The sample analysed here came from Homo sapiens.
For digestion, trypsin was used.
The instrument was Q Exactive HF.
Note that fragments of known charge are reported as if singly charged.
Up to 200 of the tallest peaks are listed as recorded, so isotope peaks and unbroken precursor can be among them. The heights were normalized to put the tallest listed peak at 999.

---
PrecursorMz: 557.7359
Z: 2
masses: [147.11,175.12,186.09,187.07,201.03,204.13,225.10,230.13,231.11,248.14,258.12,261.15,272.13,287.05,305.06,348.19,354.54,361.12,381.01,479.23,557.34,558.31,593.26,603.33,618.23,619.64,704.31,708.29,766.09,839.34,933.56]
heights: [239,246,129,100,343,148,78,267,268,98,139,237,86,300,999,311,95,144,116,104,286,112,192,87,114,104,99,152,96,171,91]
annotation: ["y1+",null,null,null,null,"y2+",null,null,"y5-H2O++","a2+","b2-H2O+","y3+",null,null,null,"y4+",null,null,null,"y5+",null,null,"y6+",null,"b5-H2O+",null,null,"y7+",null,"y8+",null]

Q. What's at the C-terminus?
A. K = lysine.

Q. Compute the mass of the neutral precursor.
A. (m/z − 1.00728) × 2 = 1113.457 Da.

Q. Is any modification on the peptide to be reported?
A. None to report.

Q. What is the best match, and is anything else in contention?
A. QFMDNMSGGK [confident, 99%]

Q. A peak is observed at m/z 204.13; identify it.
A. For m/z 204.13, the assignment is y2+: the last 2 residues (GK), charge 1+.

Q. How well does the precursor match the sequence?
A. We calculate m/z 557.7364, so the error is -1.0 ppm.

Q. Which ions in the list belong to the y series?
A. y1, y2, y3, y4, y5, y6, y7 and y8.